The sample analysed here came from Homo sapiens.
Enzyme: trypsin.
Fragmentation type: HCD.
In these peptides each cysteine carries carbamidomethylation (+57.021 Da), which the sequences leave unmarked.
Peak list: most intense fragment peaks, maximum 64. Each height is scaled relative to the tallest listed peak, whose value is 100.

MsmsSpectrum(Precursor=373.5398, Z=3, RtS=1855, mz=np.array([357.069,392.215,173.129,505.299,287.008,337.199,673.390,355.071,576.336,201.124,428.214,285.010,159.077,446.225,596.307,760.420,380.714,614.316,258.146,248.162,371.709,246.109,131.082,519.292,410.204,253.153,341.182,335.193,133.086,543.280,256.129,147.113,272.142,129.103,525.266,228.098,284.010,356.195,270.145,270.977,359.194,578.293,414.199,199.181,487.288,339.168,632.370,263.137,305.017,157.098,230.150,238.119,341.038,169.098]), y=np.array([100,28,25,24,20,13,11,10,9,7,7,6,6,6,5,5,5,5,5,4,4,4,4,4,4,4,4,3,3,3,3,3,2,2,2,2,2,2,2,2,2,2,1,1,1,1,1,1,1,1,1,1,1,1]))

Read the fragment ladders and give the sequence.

The neutral mass calculated from the precursor m/z 373.5398 and charge 3+ is 1117.598 Da.

In the y series, reading runs from the C-terminus and begins at water plus a proton (19.018):
y1 147.113: +128.095 = K
y2 248.162: +101.049 = T
y3 335.193: +87.031 = S
y4 392.215: +57.022 = G
y5 505.299: +113.084 = L/I
y6 576.336: +71.037 = A
y7 673.390: +97.054 = P
y8 760.420: +87.030 = S
Subtract the last y ion from the whole peptide (MH+): 358.18 = residues left unassigned

b series from the N-terminal end, starting value H+ (1.007):
b2 201.124: +200.117 = a mass that would fit L/I + S, or T + V
b4 359.194: +158.070 = a mass that would fit A + S, or G + T
b5 446.225: +87.031 = S
b6 543.280: +97.055 = P
b7 614.316: +71.036 = A

Reading, N- to C-terminus: <gap 200.117><gap 158.070>SPALGSTK (unresolved stretches are given as masses). Mass does not tell L from I, so L stands for either.

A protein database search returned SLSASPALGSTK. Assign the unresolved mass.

- SL: calculated 200.116, observed 200.117
- SA: calculated 158.069, observed 158.070
Whole peptide: calculated 1117.598 Da, measured 1117.598.

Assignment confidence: 99%
Peak identities: 129.10 = y1-18; 131.08 = int. SA-28; 147.11 = y1; 159.08 = int. SA; 169.10 = int. PA; 173.13 = a2; 201.12 = b2; 228.10 = int. SAS-18; 230.15 = y2-18; 238.12 = int. ASP-18; 246.11 = int. SAS; 248.16 = y2; 253.15 = y5^2; 256.13 = int. ASP; 258.15 = int. LGS; 270.15 = b3-18; 335.19 = y3; 337.20 = y7^2; 341.18 = b4-18; 359.19 = b4; 371.71 = y8-18^2; 380.71 = y8^2; 392.22 = y4; 428.21 = b5-18; 446.23 = b5; 487.29 = y5-18; 505.30 = y5; 525.27 = b6-18; 543.28 = b6; 576.34 = y6; 596.31 = b7-18; 614.32 = b7; 673.39 = y7; 760.42 = y8